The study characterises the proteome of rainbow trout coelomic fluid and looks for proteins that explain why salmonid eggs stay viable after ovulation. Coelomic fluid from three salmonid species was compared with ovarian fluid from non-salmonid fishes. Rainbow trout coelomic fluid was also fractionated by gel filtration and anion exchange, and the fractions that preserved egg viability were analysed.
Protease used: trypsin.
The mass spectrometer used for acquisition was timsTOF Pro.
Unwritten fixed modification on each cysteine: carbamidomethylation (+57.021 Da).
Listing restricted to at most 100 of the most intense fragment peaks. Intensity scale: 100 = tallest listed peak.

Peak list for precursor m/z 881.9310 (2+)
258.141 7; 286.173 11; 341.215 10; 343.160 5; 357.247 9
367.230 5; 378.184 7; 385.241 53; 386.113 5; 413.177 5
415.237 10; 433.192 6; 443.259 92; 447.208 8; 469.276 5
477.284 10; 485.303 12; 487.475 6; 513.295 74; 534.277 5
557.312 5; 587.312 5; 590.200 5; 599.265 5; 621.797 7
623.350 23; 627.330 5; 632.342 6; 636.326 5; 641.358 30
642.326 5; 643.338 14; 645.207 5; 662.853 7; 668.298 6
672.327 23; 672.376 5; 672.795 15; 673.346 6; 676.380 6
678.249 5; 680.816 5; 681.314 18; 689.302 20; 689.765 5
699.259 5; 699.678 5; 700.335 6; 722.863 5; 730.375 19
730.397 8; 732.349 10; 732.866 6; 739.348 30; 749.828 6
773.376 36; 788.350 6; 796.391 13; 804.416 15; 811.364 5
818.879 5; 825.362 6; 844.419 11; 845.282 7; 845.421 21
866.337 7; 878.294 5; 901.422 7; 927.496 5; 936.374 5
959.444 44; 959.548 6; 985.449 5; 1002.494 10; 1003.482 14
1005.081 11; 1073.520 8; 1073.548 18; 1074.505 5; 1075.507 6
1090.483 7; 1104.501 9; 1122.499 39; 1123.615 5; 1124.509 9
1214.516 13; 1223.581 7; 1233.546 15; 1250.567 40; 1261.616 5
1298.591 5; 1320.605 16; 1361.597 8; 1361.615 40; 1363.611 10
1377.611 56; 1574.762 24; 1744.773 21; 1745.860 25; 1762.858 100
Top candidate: TALVQQYDNSEAPAQK [near certain]
Calculated monoisotopic mass: 1761.8533 Da
Precursor mass error: -3.3 ppm
Measured neutral mass: 1761.847 Da
Order not fixed by the main ion series: T1-L3, E11-A12, P13-K16
Peak identities: y2-NH3 258.141; b3 286.173; internal LVQ 341.215; a4 357.247; b4-H2O 367.230; b4 385.241; y4 443.259; internal LVQQ 469.276; a5 485.303; b5 513.295; b6-H2O 623.350; b6 641.358; y6 643.338; y12-H2O(2+) 680.816; y12-NH3(2+) 681.314; y7 730.375; y13(2+) 739.348; b7 804.416; y8 844.419; y9 959.444; y10-H2O 1104.501; y10 1122.499; y11-NH3 1233.546; y11 1250.567; b12 1320.605; y12-NH3 1361.597; prec 1762.858
Probably mixed in: VNECWATQTPQANDK (2+), giving b3 343.160; y6 672.327; y7 773.376; y10 1073.520